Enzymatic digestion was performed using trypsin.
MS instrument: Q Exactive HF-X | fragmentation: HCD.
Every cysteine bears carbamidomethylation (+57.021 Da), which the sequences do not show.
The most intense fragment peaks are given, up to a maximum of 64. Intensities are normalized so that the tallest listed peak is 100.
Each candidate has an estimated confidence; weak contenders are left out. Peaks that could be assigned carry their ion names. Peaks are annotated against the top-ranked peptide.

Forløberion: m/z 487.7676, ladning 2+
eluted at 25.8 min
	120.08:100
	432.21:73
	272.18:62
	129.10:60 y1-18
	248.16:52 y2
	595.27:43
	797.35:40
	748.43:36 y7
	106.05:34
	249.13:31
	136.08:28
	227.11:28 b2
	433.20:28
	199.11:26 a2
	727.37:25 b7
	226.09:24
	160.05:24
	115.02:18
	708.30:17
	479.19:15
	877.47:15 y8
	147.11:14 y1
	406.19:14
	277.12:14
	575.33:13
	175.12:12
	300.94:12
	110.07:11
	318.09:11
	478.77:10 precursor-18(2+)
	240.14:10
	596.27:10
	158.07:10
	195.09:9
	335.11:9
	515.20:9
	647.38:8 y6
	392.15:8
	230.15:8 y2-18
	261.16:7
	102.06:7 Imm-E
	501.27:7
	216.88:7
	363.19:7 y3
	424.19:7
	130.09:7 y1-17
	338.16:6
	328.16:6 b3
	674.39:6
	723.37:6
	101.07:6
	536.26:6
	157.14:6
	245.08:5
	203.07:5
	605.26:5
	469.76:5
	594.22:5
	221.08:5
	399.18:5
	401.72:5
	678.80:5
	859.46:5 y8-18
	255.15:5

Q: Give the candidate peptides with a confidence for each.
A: PETGKVDTK
How sure: 99%
Other candidates: none

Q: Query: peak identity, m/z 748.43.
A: The ion observed at m/z 748.43 is y7. It represents the last 7 residues (TGKVDTK), charge 1+.

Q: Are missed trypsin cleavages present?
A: Yes: after K5 (1 in all).

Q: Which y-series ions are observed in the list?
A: y1, y2, y3, y6, y7 and y8.